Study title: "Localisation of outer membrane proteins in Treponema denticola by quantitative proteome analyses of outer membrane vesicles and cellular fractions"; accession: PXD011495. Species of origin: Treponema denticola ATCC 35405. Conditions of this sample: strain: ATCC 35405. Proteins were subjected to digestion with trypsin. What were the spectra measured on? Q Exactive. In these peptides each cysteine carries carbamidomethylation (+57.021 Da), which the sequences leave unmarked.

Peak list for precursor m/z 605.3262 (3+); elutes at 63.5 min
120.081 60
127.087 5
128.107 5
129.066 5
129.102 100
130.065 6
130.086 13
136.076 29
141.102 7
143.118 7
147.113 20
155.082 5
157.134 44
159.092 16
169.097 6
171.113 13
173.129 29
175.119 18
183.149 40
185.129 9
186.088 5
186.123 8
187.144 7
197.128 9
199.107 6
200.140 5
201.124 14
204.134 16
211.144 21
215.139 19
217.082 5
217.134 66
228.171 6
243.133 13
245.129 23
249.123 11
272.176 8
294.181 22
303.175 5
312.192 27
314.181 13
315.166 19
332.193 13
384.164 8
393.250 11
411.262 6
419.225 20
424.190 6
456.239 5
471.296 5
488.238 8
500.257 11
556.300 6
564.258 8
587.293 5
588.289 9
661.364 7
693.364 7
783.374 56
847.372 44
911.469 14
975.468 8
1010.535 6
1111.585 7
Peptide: AIPFPITVKPADNM[+15.9949]GAR
Confidence: 99%
PTMs: oxidation on M14; Monoisotopic mass: 1812.9556 Da; Mass error: +0.6 ppm; Intensity explained: 38%; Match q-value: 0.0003; Source protein: CarB family protein (TDE_2209, Q73KK9); Protein positions: 130-146; Observed mass: 1812.957 Da; Stretches of unproven order: A1-I2, P3-F4, P5-I6, T7-V8, P10-D12, N13-M14, G15-A16
Explained peaks: Imm-F = 120.081, y8-CH4SO = 783.374, y8 = 847.372, a2 = 157.134, int PIT = 312.192, int PIT-H2O = 294.181, y1 = 175.119, y9-CH4SO = 911.469, y5-CH4SO = 500.257, b2 = 185.129, y11^2 = 588.289, y9 = 975.468, y9^2 = 488.238, y5 = 564.258, y13-CH4SO^2 = 661.364, y11-CH4SO = 1111.585, y13^2 = 693.364, int PITV = 411.262, y10-CH4SO = 1010.535, y8^2 = 424.190, y11-CH4SO^2 = 556.300, y9-CH4SO^2 = 456.239, y3 = 303.175